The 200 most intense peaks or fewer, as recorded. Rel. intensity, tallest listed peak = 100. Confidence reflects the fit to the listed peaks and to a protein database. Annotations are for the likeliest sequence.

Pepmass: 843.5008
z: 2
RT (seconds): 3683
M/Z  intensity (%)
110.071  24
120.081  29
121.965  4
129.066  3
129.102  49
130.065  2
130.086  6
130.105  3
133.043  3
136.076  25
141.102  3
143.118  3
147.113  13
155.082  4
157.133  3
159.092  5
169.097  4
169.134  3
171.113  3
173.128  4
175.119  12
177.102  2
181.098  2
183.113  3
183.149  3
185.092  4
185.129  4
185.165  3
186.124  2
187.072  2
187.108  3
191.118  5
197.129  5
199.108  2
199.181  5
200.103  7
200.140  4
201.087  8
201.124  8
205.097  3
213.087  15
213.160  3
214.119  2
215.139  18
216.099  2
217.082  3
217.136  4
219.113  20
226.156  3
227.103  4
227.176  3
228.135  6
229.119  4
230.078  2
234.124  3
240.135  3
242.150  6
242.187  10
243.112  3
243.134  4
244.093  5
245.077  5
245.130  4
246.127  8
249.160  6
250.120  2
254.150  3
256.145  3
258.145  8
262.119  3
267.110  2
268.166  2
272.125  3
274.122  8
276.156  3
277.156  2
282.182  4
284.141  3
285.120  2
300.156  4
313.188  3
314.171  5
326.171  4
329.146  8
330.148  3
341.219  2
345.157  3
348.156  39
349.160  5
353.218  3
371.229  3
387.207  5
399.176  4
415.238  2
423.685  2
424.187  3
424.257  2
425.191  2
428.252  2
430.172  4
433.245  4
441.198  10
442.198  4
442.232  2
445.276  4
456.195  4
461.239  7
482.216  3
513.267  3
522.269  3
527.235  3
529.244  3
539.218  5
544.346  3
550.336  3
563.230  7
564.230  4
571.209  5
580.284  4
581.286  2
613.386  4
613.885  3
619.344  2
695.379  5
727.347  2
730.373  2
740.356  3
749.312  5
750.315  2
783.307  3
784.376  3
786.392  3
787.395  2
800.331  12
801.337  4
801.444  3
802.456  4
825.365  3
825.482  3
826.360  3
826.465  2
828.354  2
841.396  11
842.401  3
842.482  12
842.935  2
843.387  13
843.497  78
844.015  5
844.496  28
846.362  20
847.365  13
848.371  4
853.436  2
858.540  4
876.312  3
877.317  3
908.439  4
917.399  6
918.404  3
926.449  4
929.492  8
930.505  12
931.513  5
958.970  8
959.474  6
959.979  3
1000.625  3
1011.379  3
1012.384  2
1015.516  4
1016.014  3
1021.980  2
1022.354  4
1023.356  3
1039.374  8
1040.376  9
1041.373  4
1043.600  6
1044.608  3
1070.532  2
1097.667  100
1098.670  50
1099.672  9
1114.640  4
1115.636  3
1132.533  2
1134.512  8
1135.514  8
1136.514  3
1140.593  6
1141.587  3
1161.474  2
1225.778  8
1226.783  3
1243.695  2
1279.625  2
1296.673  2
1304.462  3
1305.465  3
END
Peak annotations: 175.12 y1 +R; 858.54 y8; 1097.67 y11 +PAA; 613.39 y12++ +K; 219.11 b2 +FA; 348.16 b3 +E; 461.24 b4 +L; 191.12 a2; 433.25 a4; 843.50 parent++; 240.14 int PAA; 314.17 int AEL; 353.22 int ELK-H2O; 371.23 int ELK; 120.08 Imm-F; 349.16 b3 13C; 613.89 y12++ 13C; 1098.67 y11 13C; 1099.67 y11 13C2
Top candidate: FAELKPAATVIVATVR [very strong, 99%]
Modifications: none
Precursor error: -0.3 ppm
Intensity explained: 30%
Bond coverage: 6 of 15
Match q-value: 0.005
Order taken from the database: F1-A2, P6-A8, T9-V15

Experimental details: The proteins had been digested by trypsin. Fragmentation: HCD; instrument: Orbitrap Exploris 480.